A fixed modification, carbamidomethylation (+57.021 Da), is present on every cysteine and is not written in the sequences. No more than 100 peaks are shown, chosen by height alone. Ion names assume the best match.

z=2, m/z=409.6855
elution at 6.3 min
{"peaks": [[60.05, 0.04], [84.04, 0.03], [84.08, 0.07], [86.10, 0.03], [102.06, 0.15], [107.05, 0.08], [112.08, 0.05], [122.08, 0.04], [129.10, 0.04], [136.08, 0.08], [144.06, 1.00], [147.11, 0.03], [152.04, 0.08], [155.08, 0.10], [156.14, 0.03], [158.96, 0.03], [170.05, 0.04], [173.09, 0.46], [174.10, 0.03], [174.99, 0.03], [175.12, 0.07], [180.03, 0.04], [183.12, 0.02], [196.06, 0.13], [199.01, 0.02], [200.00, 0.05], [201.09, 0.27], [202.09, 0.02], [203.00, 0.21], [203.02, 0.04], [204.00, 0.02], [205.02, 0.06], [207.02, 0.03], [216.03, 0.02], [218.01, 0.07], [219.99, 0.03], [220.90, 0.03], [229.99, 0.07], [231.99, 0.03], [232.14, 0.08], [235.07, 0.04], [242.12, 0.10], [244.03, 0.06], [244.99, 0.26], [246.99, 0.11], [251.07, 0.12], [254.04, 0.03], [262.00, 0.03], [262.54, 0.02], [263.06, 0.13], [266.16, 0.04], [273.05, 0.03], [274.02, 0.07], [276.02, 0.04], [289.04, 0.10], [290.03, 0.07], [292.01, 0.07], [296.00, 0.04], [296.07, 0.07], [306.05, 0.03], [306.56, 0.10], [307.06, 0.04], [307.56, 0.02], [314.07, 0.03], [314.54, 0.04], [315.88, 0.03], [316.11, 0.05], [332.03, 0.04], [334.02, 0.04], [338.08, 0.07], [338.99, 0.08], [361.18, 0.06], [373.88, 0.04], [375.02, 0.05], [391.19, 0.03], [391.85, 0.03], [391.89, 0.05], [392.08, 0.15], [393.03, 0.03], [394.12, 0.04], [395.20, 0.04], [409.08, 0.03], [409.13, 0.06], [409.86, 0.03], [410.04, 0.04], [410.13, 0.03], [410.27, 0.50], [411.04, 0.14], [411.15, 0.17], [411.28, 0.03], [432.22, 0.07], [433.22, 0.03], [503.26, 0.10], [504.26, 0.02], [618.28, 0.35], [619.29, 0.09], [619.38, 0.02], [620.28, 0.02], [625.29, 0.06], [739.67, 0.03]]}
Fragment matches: 175.12 [y1] | 232.14 [y2] | 361.18 [y3] | 432.22 [y4] | 503.26 [y5] | 618.28 [y6] | 201.09 [b2] | 316.11 [b3] | 173.09 [a2] | 84.04 [imm(E-H2O)] | 102.06 [imm(E)] | 174.10 [a2 13C] | 202.09 [b2 13C] | 433.22 [y4 13C] | 504.26 [y5 13C] | 619.29 [y6 13C]
Top candidate: AEDAAEGR
How sure: 99%
Other contenders: none
Formula: C31H51N11O15
Calculated monoisotopic mass: 817.3566 Da
Error: -0.2 ppm
Bond coverage: 6 of 7
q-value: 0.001
Observed mass: 817.356 Da

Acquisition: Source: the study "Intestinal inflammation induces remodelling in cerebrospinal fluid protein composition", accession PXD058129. The sample originates from Mus musculus. Conditions of this sample: material: cerebrospinal fluid; extract: ENRICH-iST bead enrichment. Proteins were cut into peptides with trypsin. Acquisition was done on Q Exactive.